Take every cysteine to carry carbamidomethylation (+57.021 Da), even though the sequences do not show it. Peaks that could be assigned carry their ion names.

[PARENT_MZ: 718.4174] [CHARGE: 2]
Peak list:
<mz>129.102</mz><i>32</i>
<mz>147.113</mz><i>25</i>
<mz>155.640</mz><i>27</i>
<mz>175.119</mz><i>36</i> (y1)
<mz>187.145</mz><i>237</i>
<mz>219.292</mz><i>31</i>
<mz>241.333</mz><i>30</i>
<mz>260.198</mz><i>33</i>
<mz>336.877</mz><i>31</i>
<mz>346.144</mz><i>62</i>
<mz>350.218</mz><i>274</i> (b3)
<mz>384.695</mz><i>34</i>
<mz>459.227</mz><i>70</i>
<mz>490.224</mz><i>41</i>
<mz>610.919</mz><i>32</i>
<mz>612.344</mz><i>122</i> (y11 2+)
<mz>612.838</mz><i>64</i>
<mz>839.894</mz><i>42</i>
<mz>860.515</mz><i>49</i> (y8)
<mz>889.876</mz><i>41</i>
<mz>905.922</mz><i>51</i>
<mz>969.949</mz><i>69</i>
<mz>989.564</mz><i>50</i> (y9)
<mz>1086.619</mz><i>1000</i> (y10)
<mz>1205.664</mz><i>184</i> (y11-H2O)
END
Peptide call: IVHPETGSLLTLR [strong, 90%]
Mods: none
Chemical formula: C64H110N18O19
Monoisotopic mass: 1434.8195 Da
Precursor error: +0.5 ppm
Matched intensity: 64%
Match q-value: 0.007
Source protein: Uncharacterized protein LOC113494126 isoform X1 (LOC113494126, A0A7E5VIJ3)
Species: Trichoplusia ni

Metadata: Species in the dataset: Spodoptera frugiperda and Trichoplusia ni. Sample conditions: strain: High Five; material: cells; extract: tryptic peptides, high pH reversed-phase prefractionated; method: MaxQuant Andromeda peak list, HCD FTMS. Cleavage enzyme: trypsin. These are deconvoluted peaks, so an ion of higher charge, the precursor included, can appear at its 1+ m/z.